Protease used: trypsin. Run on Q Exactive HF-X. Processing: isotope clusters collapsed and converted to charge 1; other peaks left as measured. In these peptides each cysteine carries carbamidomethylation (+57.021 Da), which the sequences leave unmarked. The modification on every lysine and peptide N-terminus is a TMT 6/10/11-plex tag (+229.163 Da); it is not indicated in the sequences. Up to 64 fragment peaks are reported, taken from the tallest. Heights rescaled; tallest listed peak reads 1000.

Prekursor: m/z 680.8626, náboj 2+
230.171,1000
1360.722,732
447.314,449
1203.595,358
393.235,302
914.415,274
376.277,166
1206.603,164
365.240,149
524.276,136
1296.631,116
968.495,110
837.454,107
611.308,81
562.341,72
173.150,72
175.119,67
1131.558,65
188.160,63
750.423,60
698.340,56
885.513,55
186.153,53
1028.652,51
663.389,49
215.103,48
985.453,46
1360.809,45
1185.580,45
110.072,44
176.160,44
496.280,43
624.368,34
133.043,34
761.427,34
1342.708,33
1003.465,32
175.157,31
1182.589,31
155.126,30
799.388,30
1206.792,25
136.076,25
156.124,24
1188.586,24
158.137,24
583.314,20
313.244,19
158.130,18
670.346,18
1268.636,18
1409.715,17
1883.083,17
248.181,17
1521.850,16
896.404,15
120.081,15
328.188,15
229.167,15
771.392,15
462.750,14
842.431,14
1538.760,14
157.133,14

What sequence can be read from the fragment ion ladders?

The precursor m/z of 680.8626 at charge 2+ translates to a neutral mass of 1359.711 Da.

Take water plus a proton (19.018) as the start and read the y series from the C-terminus:
y1 376.277: +357.259 = K(+229.16)
y2 447.314: +71.037 = A
y3 562.341: +115.027 = D
y4 663.389: +101.048 = T
y5 750.423: +87.034 = S
y6 837.454: +87.031 = S
y7 968.495: +131.041 = M
Whole peptide (MH+) minus the last y ion: 392.22 = Y with the terminal +229.16

b-ion ladder, read starting at the N-terminus, from a single proton (1.007):
b1 393.235: +392.228 = Y with the terminal +229.16
b2 524.276: +131.041 = M
b3 611.308: +87.032 = S
b4 698.340: +87.032 = S
b5 799.388: +101.048 = T
b6 914.415: +115.027 = D
b7 985.453: +71.038 = A
From the final b ion to the full peptide (MH+, water subtracted): 357.25 = K(+229.16)

We match the spectrum to YMSSTDAK, calculated mass 1359.711 Da.

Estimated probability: 99%
Interpreted peaks: [(136.076, "imm. Y"), (230.171, "tag ion"), (365.240, "a1"), (376.277, "y1"), (393.235, "b1"), (447.314, "y2"), (496.280, "a2"), (524.276, "b2"), (562.341, "y3"), (583.314, "a3"), (611.308, "b3"), (663.389, "y4"), (670.346, "a4"), (698.340, "b4"), (750.423, "y5"), (771.392, "a5"), (799.388, "b5"), (837.454, "y6"), (896.404, "b6-H2O"), (914.415, "b6"), (968.495, "y7"), (985.453, "b7"), (1360.722, "p")]